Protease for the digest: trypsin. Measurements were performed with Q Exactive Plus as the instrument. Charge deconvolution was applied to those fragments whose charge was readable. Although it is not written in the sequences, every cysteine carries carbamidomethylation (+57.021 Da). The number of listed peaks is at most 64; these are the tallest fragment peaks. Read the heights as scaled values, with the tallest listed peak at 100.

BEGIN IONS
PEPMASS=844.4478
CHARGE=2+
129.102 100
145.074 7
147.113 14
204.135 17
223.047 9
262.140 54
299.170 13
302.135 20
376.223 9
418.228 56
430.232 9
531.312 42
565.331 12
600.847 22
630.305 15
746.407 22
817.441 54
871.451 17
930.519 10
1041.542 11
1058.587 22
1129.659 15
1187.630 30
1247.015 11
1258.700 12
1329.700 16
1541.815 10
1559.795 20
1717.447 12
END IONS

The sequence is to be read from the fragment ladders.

The precursor ion (m/z 844.4478, charge 2+) has a neutral mass of 1686.881 Da.

y series | from C-terminus | start H2O + H+ (19.018):
y1 147.113: +128.095 = K
y2 262.140: +115.027 = D
y 418.228: +156.088 = a gap that fits R, or G + V (order open)
y 531.312: +113.084 = L/I
y 746.407: +215.095 = a gap that fits N + T, or Q + S (order open)
y 817.441: +71.034 = A
y 930.519: +113.078 = L/I
y 1058.587: +128.068 = Q
y 1187.630: +129.043 = E
y 1329.700: +142.070 = a gap consistent with A + A
y 1559.795: +230.095 = a gap that fits E + T, or M + V (order open)
From the last y ion up to MH+: 128.09 = K

From a start of one proton (1.007), the b ions read from the N-terminal end:
b 430.232: +429.225 = an unresolved gap
b 630.305: +200.073 = a gap that fits A + E (order open)
b 871.451: +241.146 = a gap that fits L/I + Q (order open)

Across the two ladders, b 430.232 to the complement of y 1329.700: 71.04 = A
Across the two ladders, b 430.232 to the complement of y 1187.630: 71.03 = A

So far the sequence reads K{230.095}AAEQLA{215.095}L{156.088}DK, with masses in place of the unread parts. Leu and Ile weigh the same, so both are written L.

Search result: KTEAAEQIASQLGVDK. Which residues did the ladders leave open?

TE weighs 230.090, for the gap of 230.095.
SQ weighs 215.091, for the gap of 215.095.
GV weighs 156.090, for the gap of 156.088.
Calculated mass 1686.879 Da; observed 1686.881 Da.

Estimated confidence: 0.99
Fragment assignments: 129.10 (y1-H2O+), 147.11 (y1+), 262.14 (y2+), 299.17 (internal QLG), 302.14 (internal TEA), 418.23 (y4+), 430.23 (b4+), 531.31 (y5+), 630.31 (b6+), 746.41 (y7+), 817.44 (y8+), 871.45 (b8+), 930.52 (y9+), 1041.54 (y10-NH3+), 1058.59 (y10+), 1187.63 (y11+), 1329.70 (y13+), 1559.80 (y15+)